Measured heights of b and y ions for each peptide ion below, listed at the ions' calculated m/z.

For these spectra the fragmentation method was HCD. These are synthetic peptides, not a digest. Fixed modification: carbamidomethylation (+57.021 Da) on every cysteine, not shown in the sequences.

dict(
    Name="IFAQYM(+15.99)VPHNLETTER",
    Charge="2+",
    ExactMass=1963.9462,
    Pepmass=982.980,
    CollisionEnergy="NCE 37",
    peaks={175.119: (13, "y1"), 261.160: (31, "b2"), 304.162: (2, "y2"), 332.197: (10, "b3"), 405.209: (4, "y3"), 460.255: (3, "b4"), 500.246: (6, "y8²⁺"), 506.257: (13, "y4"), 548.773: (9, "y9²⁺"), 623.319: (3, "b5"), 635.299: (5, "y5"), 748.384: (7, "y6"), 770.354: (1, "b6"), 862.427: (14, "y7"), 999.485: (9, "y8"), 1096.538: (100, "y9"), 1195.607: (14, "y10"), 1342.642: (2, "y11")}
)

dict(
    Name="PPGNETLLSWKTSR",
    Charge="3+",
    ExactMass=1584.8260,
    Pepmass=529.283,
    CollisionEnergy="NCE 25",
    peaks={246.150: (3, "y4²⁺"), 339.190: (15, "y5²⁺"), 363.199: (22, "y3"), 382.706: (17, "y6²⁺"), 439.248: (12, "y7²⁺"), 491.294: (21, "y4"), 495.220: (3, "b5"), 596.267: (8, "b6"), 610.835: (3, "y10²⁺"), 677.373: (18, "y5"), 696.367: (27, "y12²⁺"), 709.352: (28, "b7"), 744.894: (100, "y13²⁺"), 764.405: (32, "y6"), 822.436: (14, "b8"), 877.489: (11, "y7"), 909.468: (12, "b9"), 1095.547: (4, "b10")}
)

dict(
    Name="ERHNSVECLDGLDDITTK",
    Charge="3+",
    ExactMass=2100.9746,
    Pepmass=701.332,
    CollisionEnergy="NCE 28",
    peaks={147.113: (7, "y1"), 248.160: (10, "y2"), 269.130: (7, "b4²⁺"), 286.151: (10, "b2"), 312.646: (37, "b5²⁺"), 349.208: (24, "y3"), 362.180: (18, "b6²⁺"), 403.219: (1, "y7²⁺"), 423.210: (7, "b3"), 426.702: (44, "b7²⁺"), 462.292: (13, "y4"), 506.717: (88, "b8²⁺"), 537.253: (9, "b4"), 545.785: (1, "y10²⁺"), 563.259: (27, "b9²⁺"), 577.319: (14, "y5"), 620.772: (48, "b10²⁺"), 624.285: (19, "b5"), 625.800: (7, "y11²⁺"), 649.283: (21, "b11²⁺"), 690.322: (3, "y12²⁺"), 692.346: (51, "y6"), 705.825: (6, "b12²⁺"), 723.353: (31, "b6"), 763.339: (3, "b13²⁺"), 805.430: (13, "y7"), 820.852: (11, "b14²⁺"), 852.396: (39, "b7"), 862.452: (65, "y8"), 877.394: (4, "b15²⁺"), 908.923: (1, "y16²⁺"), 977.479: (100, "y9"), 1012.427: (13, "b8"), 1090.563: (25, "y10"), 1125.511: (3, "b9"), 1240.537: (1, "b10"), 1250.593: (17, "y11"), 1297.559: (1, "b11"), 1379.636: (9, "y12")}
)

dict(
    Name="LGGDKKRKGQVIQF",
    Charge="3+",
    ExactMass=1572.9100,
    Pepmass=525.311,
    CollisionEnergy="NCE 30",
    peaks={166.086: (42, "y1"), 171.113: (4, "b2"), 294.145: (10, "y2"), 343.161: (2, "b4"), 534.817: (3, "b10²⁺"), 584.352: (51, "b11²⁺"), 640.893: (100, "b12²⁺"), 702.410: (5, "y12²⁺"), 704.923: (84, "b13²⁺"), 730.920: (18, "y13²⁺")}
)

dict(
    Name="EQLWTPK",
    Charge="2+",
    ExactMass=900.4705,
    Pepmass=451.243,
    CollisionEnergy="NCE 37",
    peaks={147.113: (21, "y1"), 244.166: (100, "y2"), 258.108: (6, "b2"), 266.150: (1, "y4²⁺"), 345.213: (36, "y3"), 371.193: (1, "b3"), 531.293: (8, "y4"), 644.377: (8, "y5"), 772.435: (1, "y6")}
)

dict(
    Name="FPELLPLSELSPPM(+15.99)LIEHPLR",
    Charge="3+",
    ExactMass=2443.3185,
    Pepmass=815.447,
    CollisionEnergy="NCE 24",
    peaks={175.119: (2, "y1"), 245.128: (6, "b2"), 261.661: (1, "y4²⁺"), 326.182: (1, "y5²⁺"), 374.171: (7, "b3"), 382.724: (1, "y6²⁺"), 385.256: (9, "y3"), 439.266: (1, "y7²⁺"), 487.255: (13, "b4"), 512.784: (1, "y8²⁺"), 522.315: (6, "y4"), 561.310: (2, "y9²⁺"), 600.339: (38, "b5"), 609.837: (100, "y10²⁺"), 651.357: (7, "y5"), 653.353: (15, "y11²⁺"), 697.392: (1, "b6"), 709.895: (3, "y12²⁺"), 764.441: (4, "y6"), 774.416: (4, "y13²⁺"), 810.476: (3, "b7"), 817.932: (5, "y14²⁺"), 874.474: (2, "y15²⁺"), 877.525: (3, "y7"), 897.508: (3, "b8"), 923.001: (78, "y16²⁺"), 979.543: (13, "y17²⁺"), 1024.561: (1, "y8"), 1026.551: (9, "b9"), 1030.542: (2, "b18²⁺"), 1036.085: (4, "y18²⁺"), 1100.606: (8, "y19²⁺"), 1121.614: (10, "y9"), 1139.635: (5, "b10"), 1149.132: (1, "y20²⁺"), 1218.666: (15, "y10"), 1226.667: (13, "b11"), 1305.698: (4, "y11"), 1323.719: (1, "b12"), 1418.782: (1, "y12"), 1567.808: (1, "b14")}
)